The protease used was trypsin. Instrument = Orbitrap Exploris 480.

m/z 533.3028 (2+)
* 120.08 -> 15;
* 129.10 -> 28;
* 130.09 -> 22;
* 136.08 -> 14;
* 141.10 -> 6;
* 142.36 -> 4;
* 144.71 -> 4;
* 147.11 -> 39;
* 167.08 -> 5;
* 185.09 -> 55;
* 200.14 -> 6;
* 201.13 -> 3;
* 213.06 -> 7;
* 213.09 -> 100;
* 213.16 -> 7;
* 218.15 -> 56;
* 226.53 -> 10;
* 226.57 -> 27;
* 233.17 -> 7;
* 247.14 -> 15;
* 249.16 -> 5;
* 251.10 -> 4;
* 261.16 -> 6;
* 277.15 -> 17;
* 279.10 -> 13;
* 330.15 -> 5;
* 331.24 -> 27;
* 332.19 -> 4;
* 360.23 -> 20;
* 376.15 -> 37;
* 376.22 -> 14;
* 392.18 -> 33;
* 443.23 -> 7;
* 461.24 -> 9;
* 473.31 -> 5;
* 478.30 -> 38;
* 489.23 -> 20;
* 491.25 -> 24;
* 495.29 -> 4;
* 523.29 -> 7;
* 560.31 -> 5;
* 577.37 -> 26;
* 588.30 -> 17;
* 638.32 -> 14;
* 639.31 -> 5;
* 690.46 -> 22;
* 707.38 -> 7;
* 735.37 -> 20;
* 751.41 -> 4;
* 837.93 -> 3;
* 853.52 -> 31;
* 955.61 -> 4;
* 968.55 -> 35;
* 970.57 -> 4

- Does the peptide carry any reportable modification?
  No, none.

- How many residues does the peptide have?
  A total of 9 residues.

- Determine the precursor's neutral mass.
  1064.591 Da; that is (m/z − 1.00728) times 2.

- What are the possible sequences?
  PDYLVFIAK - 99%

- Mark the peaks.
  120.08 imm F, 129.10 y1-H2O, 130.09 y1-NH3, 136.08 imm Y, 147.11 y1, 185.09 a2, 200.14 y2-H2O, 201.13 y2-NH3, 213.09 b2, 213.16 internal LV, 218.15 y2, 233.17 internal FI-CO, 247.14 internal VF, 249.16 internal YL-CO, 251.10 internal DY-CO, 261.16 internal FI, 277.15 internal YL, 279.10 internal DY, 331.24 y3, 332.19 internal FIA, 360.23 internal LVF, 376.15 b3, 376.22 internal YLV, 392.18 internal DYL, 461.24 a4, 473.31 internal LVFI, 478.30 y4, 489.23 b4, 491.25 internal DYLV, 523.29 internal YLVF, 560.31 a5, 577.37 y5, 588.30 b5, 690.46 y6, 707.38 a6, 735.37 b6, 853.52 y7, 968.55 y8

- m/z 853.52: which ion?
  m/z 853.52 is labelled y7, which refers to the last 7 residues (YLVFIAK), charge 1+.

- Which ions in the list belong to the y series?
  y1, y2, y3, y4, y5, y6, y7 and y8.